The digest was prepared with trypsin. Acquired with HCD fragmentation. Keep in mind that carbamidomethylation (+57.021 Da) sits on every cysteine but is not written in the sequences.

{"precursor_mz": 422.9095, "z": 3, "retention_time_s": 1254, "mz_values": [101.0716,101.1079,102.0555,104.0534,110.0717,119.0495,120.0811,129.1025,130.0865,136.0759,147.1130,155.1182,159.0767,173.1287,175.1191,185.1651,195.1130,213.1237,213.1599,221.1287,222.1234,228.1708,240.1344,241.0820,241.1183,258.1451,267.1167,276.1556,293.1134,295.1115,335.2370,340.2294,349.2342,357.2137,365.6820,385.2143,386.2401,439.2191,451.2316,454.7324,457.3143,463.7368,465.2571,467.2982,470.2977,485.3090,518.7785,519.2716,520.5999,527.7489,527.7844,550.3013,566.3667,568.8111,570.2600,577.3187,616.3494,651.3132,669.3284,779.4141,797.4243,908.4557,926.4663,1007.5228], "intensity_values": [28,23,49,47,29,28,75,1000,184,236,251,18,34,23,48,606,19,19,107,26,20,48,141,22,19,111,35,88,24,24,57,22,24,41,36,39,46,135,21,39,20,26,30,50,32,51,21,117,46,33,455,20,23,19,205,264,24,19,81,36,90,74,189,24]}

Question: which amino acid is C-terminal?
It is lysine (K).

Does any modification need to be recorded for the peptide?
No.

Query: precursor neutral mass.
Using (m/z − 1.00728) × 3, the mass is 1265.707 Da.

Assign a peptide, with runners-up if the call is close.
LVKEKVMYEK
Est. probability: 0.99
Runners-up: none close

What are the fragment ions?
101.1079 is imm. K | 102.0555 is imm. E | 104.0534 is imm. M | 129.1025 is y1-H2O+ | 130.0865 is y1-NH3+ | 136.0759 is imm. Y | 147.1130 is y1+ | 185.1651 is a2+ | 213.1599 is b2+ | 228.1708 is internal VK | 258.1451 is y2-H2O+ | 267.1167 is internal MY-CO | 276.1556 is y2+ | 293.1134 is internal YE | 295.1115 is internal MY | 340.2294 is b6-H2O++ | 349.2342 is b6++ | 357.2137 is internal VKE | 385.2143 is y9+++ | 386.2401 is internal KEK | 439.2191 is y3+ | 454.7324 is y7-H2O++ | 463.7368 is y7++ | 470.2977 is b4+ | 485.3090 is internal VKEK | 518.7785 is y8-H2O++ | 519.2716 is y8-NH3++ | 527.7844 is y8++ | 568.8111 is y9-NH3++ | 570.2600 is y4+ | 577.3187 is y9++ | 651.3132 is y5-H2O+ | 669.3284 is y5+ | 779.4141 is y6-H2O+ | 797.4243 is y6+ | 908.4557 is y7-H2O+ | 926.4663 is y7+